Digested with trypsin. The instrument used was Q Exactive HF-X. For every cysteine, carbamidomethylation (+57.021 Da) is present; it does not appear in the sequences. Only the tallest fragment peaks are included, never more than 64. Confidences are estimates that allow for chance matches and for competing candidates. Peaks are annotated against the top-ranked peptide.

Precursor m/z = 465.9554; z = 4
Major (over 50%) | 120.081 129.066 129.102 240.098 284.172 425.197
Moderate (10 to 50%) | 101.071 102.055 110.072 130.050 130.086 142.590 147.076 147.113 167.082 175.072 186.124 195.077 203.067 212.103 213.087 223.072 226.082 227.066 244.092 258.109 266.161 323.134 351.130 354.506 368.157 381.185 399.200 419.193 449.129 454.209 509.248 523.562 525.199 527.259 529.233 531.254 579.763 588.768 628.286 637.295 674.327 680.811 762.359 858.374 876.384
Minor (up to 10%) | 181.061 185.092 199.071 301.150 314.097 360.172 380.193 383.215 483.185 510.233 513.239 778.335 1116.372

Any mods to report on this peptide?
None.

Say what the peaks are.
147.113 y1 +K; 284.172 y2 +H; 142.590 y2^2; 399.200 y3 +D; 527.259 y4 +Q; 674.327 y5 +F; 381.185 y6^2 +S; 876.384 y7 +D; 531.254 y9^2 +GK; 354.506 y9^3; 588.768 y10^2 +D; 637.295 y11^2 +P; 425.197 y11^3; 680.811 y12^2 +S; 454.209 y12^3; 258.109 b2 +EQ; 129.102 y1-H2O; 130.086 y1-NH3; 266.161 y2-H2O; 509.248 y4-H2O; 510.233 y4-NH3; 858.374 y7-H2O; 579.763 y10-H2O^2; 628.286 y11-H2O^2; 240.098 b2-H2O; 368.157 b3-H2O; 483.185 b4-H2O; 102.055 a1; 167.082 internal-SP-H2O; 175.072 internal-DS-CO; 185.092 internal-SP; 186.124 internal-GK; 203.067 internal-DS; 213.087 internal-PD; 244.092 internal-QD; 301.150 internal-DGK; 101.071 imm(Q); 110.072 imm(H); 120.081 imm(F)

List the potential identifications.
EQQDSPDGKDSFQDHK
Certainty: secure

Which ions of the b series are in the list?
b2.

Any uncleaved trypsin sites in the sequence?
Yes: after K9 (1 in all).

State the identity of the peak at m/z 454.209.
m/z 454.209: y12^3, the last 12 residues (SPDGKDSFQDHK), charge 3+.